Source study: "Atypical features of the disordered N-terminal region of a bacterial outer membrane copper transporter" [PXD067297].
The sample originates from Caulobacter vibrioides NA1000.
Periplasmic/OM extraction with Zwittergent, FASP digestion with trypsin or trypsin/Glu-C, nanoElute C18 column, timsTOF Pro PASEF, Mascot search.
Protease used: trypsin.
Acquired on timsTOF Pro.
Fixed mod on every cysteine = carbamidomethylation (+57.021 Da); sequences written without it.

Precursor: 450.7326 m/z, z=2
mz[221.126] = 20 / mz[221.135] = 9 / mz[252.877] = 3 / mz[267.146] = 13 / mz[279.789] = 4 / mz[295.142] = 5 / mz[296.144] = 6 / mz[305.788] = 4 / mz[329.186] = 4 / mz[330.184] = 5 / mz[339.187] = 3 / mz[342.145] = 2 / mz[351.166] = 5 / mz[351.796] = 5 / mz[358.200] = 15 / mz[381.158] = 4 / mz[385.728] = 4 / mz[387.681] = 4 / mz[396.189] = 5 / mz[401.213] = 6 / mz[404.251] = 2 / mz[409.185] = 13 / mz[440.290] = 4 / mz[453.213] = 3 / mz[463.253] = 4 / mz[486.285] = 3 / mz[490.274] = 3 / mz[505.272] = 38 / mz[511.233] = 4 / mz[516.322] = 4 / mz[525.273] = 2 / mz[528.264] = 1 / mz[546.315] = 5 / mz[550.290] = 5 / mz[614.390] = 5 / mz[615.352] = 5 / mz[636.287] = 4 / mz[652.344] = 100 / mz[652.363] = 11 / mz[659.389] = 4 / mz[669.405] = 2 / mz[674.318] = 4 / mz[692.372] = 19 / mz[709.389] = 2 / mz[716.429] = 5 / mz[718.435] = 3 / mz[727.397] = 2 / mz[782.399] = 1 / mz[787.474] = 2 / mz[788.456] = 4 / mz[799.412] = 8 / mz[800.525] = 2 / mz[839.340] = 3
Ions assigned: 505.272 y4, 652.344 y5, 799.412 y6, 396.189 b3, 782.399 y6-17, 221.126 a2, 295.142 int. FF, 409.185 int. FFN
First choice: TFFFNPK (prob. 75%)